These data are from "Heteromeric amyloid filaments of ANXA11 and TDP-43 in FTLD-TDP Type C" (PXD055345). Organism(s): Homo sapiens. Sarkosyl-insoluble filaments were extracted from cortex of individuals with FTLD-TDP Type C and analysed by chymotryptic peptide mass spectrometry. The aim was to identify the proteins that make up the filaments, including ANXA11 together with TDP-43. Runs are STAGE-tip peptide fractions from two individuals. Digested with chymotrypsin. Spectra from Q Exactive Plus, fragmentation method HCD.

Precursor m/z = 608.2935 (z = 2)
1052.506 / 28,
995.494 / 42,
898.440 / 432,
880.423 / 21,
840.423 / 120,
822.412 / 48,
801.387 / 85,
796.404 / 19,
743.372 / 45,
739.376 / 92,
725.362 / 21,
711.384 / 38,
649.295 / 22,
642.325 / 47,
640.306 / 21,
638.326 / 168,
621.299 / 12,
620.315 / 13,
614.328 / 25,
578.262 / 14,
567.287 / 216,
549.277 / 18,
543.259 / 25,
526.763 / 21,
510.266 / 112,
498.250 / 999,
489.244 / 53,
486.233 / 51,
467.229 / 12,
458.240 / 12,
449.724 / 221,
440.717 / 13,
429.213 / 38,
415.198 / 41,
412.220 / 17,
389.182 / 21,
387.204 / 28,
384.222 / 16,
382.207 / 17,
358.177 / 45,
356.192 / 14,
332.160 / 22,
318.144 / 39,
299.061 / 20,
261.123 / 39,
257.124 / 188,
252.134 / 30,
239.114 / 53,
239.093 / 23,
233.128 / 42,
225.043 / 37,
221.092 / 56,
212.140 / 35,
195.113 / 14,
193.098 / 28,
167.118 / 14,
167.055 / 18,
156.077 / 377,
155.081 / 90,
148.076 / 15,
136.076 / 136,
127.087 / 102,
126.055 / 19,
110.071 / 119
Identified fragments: y1 +H at 156.08, y2 +T at 257.12, y3 +V at 356.19, y5 +PG at 510.27, y6 +G at 567.29, y7 +A at 638.33, y8 +Y at 801.39, y9 +P at 898.44, y9^2 at 449.72, y10 +P at 995.49, y10^2 at 498.25, y11 +G at 1052.51, y11^2 at 526.76, b2 +YG at 221.09, b3 +P at 318.14, b4 +P at 415.20, b5 +Y at 578.26, b6 +A at 649.30, y2-H2O at 239.11, y6-H2O at 549.28, y7-H2O at 620.32, y9-H2O at 880.42, y9-H2O^2 at 440.72, y10-H2O^2 at 489.24, a2 at 193.10, a4 at 387.20, a6 at 621.30, internal GP-CO at 127.09, internal GP at 155.08, internal PP-CO at 167.12, internal PP at 195.11, internal PY-CO at 233.13, internal GPP at 252.13, internal PY at 261.12, internal PYA at 332.16, internal PPY at 358.18, internal PYAG at 389.18, internal PPYA at 429.21, internal PPYAG at 486.23, internal PYAGPG at 543.26, imm. H at 110.07, imm. Y at 136.08
Proposed sequence: YGPPYAGPGVTH
Reliability: very high, 99%
Modified residues: none; Termini: one end was not made by the enzyme; Order not shown by the fragments: P8-G9